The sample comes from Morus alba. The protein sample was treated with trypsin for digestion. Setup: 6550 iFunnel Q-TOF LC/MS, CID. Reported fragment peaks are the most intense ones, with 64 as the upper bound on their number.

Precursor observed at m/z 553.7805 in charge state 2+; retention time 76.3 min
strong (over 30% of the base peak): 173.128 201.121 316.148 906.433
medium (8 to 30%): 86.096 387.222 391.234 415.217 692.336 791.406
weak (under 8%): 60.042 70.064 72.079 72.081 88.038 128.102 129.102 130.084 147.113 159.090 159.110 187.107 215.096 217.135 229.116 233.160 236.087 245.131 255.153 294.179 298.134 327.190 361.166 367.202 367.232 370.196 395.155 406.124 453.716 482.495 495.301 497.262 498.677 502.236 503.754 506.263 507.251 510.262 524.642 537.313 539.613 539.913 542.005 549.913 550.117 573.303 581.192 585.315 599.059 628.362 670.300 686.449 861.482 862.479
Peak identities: 147.113 = y_1 +K | 294.179 = y_2 +F | 391.234 = y_3 +P | 506.263 = y_4 +D | 692.336 = y_5 +W | 791.406 = y_6 +V | 906.433 = y_7 +D | 453.716 = y_7^2 | 510.262 = y_8^2 +L | 201.121 = b_2 +SL | 316.148 = b_3 +D | 415.217 = b_4 +V | 129.102 = y_1-18 | 130.084 = y_1-17 | 173.128 = a_2 | 387.222 = a_4 | 229.116 = internal-LD | 70.064 = imm. P | 72.081 = imm. V | 86.096 = imm. L/I | 88.038 = imm. D | 159.090 = imm. W
Candidates:
* SLDVWDPFK: 99%
Modifications: none; Chemical formula: C53H75N11O15; Monoisotopic mass: 1105.5444 Da; Explained intensity: 79%; Bond coverage: 8 of 8; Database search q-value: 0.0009; Precursor neutral mass: 1105.546 Da